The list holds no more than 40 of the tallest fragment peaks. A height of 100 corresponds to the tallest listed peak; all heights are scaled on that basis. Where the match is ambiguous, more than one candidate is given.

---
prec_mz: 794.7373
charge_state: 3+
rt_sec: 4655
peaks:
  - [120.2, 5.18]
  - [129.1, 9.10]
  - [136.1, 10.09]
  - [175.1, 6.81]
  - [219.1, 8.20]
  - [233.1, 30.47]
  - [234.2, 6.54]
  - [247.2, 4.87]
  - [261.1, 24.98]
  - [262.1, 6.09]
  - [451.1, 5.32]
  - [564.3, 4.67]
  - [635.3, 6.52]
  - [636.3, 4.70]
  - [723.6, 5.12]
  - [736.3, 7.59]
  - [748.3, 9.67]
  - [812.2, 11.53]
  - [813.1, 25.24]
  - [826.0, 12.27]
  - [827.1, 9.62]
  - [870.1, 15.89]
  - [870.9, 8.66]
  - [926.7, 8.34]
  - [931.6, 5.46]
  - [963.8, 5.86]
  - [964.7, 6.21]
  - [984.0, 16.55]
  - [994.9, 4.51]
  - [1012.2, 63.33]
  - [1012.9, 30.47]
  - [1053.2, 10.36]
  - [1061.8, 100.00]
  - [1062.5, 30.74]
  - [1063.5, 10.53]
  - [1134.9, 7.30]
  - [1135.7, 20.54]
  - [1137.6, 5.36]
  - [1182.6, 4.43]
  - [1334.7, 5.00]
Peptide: IFVGNIDERTSEGEVTALFER
Probability correct: 99%
Elemental formula: C104H164N28O36 | Theoretical neutral mass: 2381.1863 Da | Precursor error: +1.6 ppm | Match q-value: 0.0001 | Stretches of unproven order: R9-G13, E14-V15, F19-E20
What each peak is: Imm-F (120.2), y1 (175.1), a2 (233.1), b2 (261.1), y3 (451.1), y4 (564.3), y5 (635.3), y6 (736.3), y13 2+ (748.3), y14 2+ (812.2), y15 2+ (870.1), y16 2+ (926.7), y8 (964.7), y17 2+ (984.0), y18 2+ (1012.2), y19 2+ (1061.8), y20 2+ (1134.9)

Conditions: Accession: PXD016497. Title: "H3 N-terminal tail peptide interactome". The biological material was derived from Xenopus laevis. Sample details: material: egg extract; extract: biotinylated H3.3 N-terminal tail peptide pull-down, streptavidin beads. Digest: trypsin. Fragment spectra were generated by HCD and measured on Orbitrap Fusion. The fragment scans are low resolution (about ±0.5 m/z).